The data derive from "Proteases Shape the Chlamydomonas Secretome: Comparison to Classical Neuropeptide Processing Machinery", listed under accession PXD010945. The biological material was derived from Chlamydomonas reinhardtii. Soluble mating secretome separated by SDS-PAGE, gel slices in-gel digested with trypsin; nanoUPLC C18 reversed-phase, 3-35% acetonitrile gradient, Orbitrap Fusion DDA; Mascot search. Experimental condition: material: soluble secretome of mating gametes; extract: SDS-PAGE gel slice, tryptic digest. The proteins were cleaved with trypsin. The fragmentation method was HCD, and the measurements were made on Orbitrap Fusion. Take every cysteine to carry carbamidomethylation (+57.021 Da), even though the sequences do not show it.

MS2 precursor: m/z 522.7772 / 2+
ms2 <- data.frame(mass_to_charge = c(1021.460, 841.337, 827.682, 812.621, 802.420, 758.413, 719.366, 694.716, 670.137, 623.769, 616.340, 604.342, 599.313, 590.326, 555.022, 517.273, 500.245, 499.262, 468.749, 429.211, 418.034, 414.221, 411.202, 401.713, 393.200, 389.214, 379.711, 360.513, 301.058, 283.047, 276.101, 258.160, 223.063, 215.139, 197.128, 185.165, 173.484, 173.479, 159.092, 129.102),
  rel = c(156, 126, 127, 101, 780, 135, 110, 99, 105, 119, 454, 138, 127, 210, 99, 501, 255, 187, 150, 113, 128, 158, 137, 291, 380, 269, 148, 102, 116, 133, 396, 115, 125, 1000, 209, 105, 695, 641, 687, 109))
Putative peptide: EIWVQNQK (strong)
Chemical formula: C47H73N13O14; Precursor mass error: -0.1 ppm; Intensity explained: 53%; Source protein: GUN4-like domain-containing protein (CHLRE_05g246800v5, A8I5N5); Organism: Chlamydomonas reinhardtii
Explained peaks:
m/z 129.102: y1-H2O
m/z 159.092: Imm-W
m/z 215.139: a2
m/z 389.214: y3
m/z 393.200: y6-NH3++
m/z 401.713: y6++
m/z 411.202: b3-H2O
m/z 429.211: b3
m/z 499.262: y4-H2O
m/z 500.245: y4-NH3
m/z 517.273: y4
m/z 599.313: y5-NH3
m/z 616.340: y5
m/z 802.420: y6